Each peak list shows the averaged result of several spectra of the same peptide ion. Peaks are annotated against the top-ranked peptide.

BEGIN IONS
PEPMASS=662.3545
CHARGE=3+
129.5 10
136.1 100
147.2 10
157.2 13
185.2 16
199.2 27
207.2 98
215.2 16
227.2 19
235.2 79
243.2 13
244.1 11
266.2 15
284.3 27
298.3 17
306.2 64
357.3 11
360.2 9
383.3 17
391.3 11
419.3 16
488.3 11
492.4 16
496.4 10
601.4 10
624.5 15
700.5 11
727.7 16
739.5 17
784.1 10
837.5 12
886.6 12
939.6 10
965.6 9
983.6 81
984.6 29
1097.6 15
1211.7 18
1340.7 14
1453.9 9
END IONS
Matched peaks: 136.1 [immonium Y]; 147.2 [y1+]; 207.2 [a2+]; 235.2 [b2+]; 266.2 [y2-H2O+]; 284.3 [y2+]; 306.2 [b3+]; 383.3 [y3+]; 391.3 [a4+]; 419.3 [b4+]; 492.4 [y8++]; 496.4 [y4+]; 624.5 [y5+]; 727.7 [y12++]; 739.5 [y6+]; 784.1 [y13++]; 886.6 [y7+]; 965.6 [y8-H2O+]; 983.6 [y8+]; 1097.6 [y9+]; 1211.7 [y10+]; 1340.7 [y11+]; 1453.9 [y12+]
Putative peptide: AYALILENNPFDQIVHK - very high
Modifications: none

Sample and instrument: Sample source (organism): Zea mays. Fragmentation by HCD. Expect fragment mass errors of up to 0.5 m/z.